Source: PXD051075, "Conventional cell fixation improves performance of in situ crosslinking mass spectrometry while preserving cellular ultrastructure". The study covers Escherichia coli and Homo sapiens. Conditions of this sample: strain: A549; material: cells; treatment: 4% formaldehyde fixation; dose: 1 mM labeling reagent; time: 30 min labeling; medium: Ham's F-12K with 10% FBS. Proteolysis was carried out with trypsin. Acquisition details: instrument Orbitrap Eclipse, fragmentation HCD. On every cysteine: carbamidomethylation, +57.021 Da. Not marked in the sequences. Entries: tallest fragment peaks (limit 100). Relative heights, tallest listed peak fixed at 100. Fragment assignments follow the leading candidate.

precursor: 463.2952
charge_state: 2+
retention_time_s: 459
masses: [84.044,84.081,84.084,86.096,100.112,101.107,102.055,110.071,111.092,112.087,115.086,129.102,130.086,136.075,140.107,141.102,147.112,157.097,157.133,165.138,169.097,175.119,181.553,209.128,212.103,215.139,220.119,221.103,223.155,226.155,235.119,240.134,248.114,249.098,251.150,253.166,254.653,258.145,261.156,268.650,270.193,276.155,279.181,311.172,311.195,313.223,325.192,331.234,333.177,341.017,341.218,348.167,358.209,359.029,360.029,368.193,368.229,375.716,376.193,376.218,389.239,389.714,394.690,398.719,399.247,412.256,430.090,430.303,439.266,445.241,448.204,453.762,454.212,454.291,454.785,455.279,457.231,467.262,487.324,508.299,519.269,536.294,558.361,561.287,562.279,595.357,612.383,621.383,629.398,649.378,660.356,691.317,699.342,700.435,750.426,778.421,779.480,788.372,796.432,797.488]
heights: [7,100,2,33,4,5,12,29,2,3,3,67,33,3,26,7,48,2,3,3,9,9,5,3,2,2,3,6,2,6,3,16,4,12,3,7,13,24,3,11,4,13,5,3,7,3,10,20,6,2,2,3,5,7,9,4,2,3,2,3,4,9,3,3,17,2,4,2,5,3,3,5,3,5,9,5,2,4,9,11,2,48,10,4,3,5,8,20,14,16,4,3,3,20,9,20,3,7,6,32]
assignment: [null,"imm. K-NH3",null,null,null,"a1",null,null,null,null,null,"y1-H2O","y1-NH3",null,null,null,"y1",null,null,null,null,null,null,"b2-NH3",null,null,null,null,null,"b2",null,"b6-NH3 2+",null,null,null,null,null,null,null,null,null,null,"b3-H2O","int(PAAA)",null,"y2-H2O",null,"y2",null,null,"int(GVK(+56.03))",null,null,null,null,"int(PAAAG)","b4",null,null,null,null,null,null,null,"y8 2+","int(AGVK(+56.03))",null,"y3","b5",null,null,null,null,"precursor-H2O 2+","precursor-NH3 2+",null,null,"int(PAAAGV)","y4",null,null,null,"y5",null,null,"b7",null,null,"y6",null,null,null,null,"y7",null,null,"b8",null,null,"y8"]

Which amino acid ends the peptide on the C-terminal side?
That is lysine (K).

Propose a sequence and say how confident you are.
KPAAAGVK(+56.03)K
Posterior probability: 0.90

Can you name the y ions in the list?
y1, y2, y3, y4, y5, y6, y7 and y8.